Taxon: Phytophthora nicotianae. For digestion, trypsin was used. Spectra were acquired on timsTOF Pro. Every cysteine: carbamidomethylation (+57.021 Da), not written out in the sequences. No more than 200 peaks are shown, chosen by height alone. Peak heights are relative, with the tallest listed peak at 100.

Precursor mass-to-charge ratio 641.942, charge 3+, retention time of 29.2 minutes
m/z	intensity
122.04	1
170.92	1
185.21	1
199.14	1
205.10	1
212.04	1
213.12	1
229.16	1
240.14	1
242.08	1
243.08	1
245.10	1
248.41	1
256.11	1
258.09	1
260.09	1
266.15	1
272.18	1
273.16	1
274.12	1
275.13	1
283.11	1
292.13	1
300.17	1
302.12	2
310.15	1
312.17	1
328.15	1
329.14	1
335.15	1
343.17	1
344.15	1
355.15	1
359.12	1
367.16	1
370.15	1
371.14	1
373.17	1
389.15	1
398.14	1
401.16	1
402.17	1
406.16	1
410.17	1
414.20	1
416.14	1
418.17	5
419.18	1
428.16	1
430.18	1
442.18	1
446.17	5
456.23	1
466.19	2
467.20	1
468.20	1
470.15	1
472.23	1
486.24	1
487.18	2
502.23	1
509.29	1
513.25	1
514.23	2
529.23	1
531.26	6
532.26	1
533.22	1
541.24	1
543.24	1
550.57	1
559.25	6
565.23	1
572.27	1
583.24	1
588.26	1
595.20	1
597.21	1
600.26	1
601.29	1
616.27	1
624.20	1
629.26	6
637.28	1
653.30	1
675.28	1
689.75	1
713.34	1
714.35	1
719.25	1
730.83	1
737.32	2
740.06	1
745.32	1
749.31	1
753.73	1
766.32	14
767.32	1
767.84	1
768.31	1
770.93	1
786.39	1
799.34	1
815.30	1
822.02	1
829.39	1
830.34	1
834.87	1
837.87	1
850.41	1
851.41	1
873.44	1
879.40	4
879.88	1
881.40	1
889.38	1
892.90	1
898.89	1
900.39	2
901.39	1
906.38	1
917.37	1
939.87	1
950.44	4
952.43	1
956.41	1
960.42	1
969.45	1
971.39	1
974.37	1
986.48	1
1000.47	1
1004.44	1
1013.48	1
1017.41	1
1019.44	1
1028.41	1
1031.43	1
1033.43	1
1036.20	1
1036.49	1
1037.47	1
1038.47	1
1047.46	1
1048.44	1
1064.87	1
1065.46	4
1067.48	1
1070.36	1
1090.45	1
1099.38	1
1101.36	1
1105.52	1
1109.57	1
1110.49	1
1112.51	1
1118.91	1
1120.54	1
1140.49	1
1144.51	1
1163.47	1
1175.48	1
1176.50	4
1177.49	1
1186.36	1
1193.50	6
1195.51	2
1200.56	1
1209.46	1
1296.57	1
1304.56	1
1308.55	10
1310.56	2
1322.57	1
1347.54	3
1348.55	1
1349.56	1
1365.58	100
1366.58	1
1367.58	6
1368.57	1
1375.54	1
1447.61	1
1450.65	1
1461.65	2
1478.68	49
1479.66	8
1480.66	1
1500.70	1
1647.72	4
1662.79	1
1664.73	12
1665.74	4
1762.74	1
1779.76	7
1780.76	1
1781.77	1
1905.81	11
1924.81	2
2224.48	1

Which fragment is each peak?
m/z 335.15: y2
m/z 466.19: y3
m/z 629.26: y4
m/z 766.32: y5
m/z 879.40: y6
m/z 950.44: y7
m/z 1065.46: y8
m/z 1308.55: y10
m/z 1365.58: y11
m/z 1664.73: y13
m/z 1779.76: y14
m/z 446.17: b4
m/z 559.25: b5
m/z 616.27: b6
m/z 1047.46: y8-H2O
m/z 1048.44: y8-NH3
m/z 1176.50: y9-NH3
m/z 588.26: y9-H2O^2+
m/z 730.83: y12-H2O^2+
m/z 1647.72: y13-NH3
m/z 1762.74: y14-NH3
m/z 428.16: b4-H2O
m/z 541.24: b5-H2O
m/z 418.17: a4
m/z 531.26: a5
m/z 272.18: internal WL-CO
m/z 274.12: internal DW-CO
m/z 300.17: internal WL
m/z 302.12: internal DW
m/z 359.12: internal DQD
m/z 371.14: internal SDW-H2O
m/z 389.15: internal SDW
m/z 414.20: internal LGDQ
m/z 416.14: internal GDQD
m/z 502.23: internal SDWL
m/z 275.13: internal DW-CO 13C
m/z 419.18: a4 13C
m/z 467.20: y3 13C
m/z 532.26: a5 13C
m/z 767.32: y5 13C
m/z 1366.58: y11 13C
m/z 1665.74: y13 13C
m/z 1780.76: y14 13C
m/z 1781.77: y14 13C2

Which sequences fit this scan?
GSDWLGDQDAIHYMCR 99%

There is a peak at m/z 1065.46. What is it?
The signal at m/z 1065.46 corresponds to y8, namely the last 8 residues (DAIHYMCR), charge 1+.